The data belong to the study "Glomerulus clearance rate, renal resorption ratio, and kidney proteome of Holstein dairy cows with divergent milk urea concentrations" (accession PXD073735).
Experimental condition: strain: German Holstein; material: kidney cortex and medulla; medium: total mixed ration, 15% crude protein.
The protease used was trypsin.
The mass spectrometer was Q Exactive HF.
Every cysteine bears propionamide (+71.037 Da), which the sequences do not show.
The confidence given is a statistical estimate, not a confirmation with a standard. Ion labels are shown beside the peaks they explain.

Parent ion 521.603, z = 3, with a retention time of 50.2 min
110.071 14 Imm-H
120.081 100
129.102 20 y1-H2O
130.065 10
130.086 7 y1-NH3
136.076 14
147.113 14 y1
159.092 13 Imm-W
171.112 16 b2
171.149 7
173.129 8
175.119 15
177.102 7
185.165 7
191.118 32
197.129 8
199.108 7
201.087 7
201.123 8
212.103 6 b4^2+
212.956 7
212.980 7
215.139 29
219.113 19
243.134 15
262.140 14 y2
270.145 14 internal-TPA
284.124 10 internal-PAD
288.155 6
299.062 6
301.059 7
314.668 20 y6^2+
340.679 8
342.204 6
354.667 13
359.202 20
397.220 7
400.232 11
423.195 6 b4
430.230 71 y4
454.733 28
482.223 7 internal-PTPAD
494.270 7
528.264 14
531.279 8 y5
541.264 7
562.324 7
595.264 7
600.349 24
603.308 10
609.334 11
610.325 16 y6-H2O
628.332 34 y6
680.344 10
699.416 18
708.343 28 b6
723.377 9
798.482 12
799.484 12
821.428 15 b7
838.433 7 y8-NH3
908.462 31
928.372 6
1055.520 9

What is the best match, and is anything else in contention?
1) LGDHVWLNPTPADK | very strong